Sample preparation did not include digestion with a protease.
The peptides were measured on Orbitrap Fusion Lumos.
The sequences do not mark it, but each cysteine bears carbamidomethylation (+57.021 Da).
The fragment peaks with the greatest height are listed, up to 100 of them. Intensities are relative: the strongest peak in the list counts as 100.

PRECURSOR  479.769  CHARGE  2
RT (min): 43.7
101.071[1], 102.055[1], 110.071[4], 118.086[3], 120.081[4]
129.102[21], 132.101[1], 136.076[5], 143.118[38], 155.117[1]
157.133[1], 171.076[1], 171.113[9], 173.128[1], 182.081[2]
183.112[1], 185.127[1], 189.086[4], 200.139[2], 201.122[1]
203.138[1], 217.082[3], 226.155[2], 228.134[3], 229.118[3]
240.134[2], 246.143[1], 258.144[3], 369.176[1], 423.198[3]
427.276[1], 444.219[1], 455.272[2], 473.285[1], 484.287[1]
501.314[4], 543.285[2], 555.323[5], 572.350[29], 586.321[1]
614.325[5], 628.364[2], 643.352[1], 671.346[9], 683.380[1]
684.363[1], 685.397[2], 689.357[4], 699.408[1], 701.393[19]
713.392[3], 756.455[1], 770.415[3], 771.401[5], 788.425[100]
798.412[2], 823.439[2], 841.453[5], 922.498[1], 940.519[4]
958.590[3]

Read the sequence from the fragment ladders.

The precursor, m/z 479.769 with charge state 2+, has neutral mass 957.523 Da.

y series read C-terminus first; origin at water plus a proton (19.018):
y1 118.086: +99.068 = V
y2 246.143: +128.057 = Q
y4 501.314: +255.171 = a gap consistent with R + V
y5 572.350: +71.036 = A
y6 701.393: +129.043 = E
y7 788.425: +87.032 = S
End of the y ladder to MH+: 170.11 = a gap consistent with A + V, or G + L/I

The b-ion series, read from the N-terminus, with a start of 1.007 (one proton):
b2 171.113: +170.106 = a gap consistent with A + V, or G + L/I
b3 258.144: +87.031 = S
b ion 614.325: +356.181 = an unassigned stretch
b ion 713.392: +99.067 = V
b ion 841.453: +128.061 = Q
What is left from the last b ion to MH+ less water: 99.07 = V

b 614.325 plus y 501.314 differs from the neutral mass plus two protons by 156.10 = R

So far the sequence reads {170.106}SEARVQV, with masses in place of the unread parts.

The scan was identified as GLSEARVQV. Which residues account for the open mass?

- GL: calculated 170.106, observed 170.106
The peptide's calculated mass is 957.524 Da.

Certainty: 99%
Identified fragments: 788.425 y7; 143.118 a2; 572.350 y5; 701.393 y6; 171.113 b2; 771.401 y7-NH3; 614.325 b6; 841.453 b8; 555.323 y5-NH3; 501.314 y4; 189.086 internal-SE-CO; 713.392 b7; 217.082 internal-SE; 228.134 y2-H2O; 770.415 y7-H2O; 258.144 b3; 229.118 y2-NH3; 118.086 y1; 240.134 b3-H2O; 823.439 b8-H2O; 685.397 a7; 455.272 internal-ARVQ; 444.219 internal-SEAR; 102.055 immonium E; 173.128 internal-LS-CO; 369.176 b4-H2O; 684.363 y6-NH3; 246.143 y2; 101.071 immonium Q; 183.112 internal-LS-H2O; 201.122 internal-LS; 484.287 y4-NH3; 683.380 y6-H2O